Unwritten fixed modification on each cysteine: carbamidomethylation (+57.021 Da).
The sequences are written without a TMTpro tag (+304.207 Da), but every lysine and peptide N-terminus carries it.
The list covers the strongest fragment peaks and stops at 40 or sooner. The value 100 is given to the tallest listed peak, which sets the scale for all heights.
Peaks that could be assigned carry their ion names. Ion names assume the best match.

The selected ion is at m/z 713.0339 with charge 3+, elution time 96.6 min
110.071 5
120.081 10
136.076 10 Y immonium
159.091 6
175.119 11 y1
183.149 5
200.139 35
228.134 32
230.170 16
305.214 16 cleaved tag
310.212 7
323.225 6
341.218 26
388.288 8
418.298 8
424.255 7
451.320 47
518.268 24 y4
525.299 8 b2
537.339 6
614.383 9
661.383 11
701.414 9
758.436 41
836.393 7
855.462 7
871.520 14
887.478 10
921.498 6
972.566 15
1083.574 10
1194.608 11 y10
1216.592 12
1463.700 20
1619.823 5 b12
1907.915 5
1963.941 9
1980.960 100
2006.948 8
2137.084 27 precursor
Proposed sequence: YGPIADVSIVYDQQSR with a sodium ion in place of a proton (+21.982 Da) (unlocalised) - possible, 40%

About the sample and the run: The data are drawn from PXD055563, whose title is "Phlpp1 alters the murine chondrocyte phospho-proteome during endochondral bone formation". Sample organism: Mus musculus. Proteins were digested with trypsin. The instrument in this experiment was Orbitrap Fusion Lumos.